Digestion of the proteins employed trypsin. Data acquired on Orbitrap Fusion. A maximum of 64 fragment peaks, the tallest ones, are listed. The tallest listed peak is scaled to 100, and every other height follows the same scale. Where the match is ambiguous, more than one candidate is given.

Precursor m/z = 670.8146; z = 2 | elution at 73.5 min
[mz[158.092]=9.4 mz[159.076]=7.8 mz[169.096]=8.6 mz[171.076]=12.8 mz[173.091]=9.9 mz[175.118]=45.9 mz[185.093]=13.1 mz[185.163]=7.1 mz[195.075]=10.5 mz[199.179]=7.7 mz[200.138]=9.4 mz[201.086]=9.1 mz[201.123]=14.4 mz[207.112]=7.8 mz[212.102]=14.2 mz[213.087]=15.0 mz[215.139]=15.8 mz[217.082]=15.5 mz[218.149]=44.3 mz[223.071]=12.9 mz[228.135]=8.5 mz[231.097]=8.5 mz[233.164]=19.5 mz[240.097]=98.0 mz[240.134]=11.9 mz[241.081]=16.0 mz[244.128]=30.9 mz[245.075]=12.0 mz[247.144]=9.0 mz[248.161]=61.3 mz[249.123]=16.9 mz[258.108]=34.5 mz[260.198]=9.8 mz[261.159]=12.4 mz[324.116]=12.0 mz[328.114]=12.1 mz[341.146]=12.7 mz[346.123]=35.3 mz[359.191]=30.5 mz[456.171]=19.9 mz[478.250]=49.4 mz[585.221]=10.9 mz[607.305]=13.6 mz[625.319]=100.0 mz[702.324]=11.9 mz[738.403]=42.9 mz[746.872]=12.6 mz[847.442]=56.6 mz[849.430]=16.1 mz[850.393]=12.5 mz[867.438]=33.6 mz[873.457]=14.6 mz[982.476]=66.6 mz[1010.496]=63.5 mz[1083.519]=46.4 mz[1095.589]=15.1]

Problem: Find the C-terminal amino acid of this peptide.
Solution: Lysine [K].

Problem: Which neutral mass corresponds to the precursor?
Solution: Applying (m/z − 1.00728) × 2 yields 1339.615 Da.

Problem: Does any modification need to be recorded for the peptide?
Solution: None.

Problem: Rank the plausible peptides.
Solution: EQTDEIFTETK
Certainty: 0.99

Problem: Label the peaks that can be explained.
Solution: 248.161 [y2]; 478.250 [y4]; 625.319 [y5]; 738.403 [y6]; 867.438 [y7]; 982.476 [y8]; 1083.519 [y9]; 258.108 [b2]; 359.191 [y3-18]; 607.305 [y5-18]; 849.430 [y7-18]; 240.097 [b2-18]; 241.081 [b2-17]; 341.146 [b3-18]; 456.171 [b4-18]; 585.221 [b5-18]; 213.087 [internal TE-18]; 217.082 [internal TD]; 231.097 [internal TE]; 233.164 [internal IF-28]; 245.075 [internal DE]; 249.123 [internal FT]; 261.159 [internal IF]; 328.114 [internal TDE-18]; 346.123 [internal TDE]

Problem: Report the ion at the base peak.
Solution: You are looking at y5 at m/z 625.319, which corresponds to the last 5 residues (FTETK), charge 1+.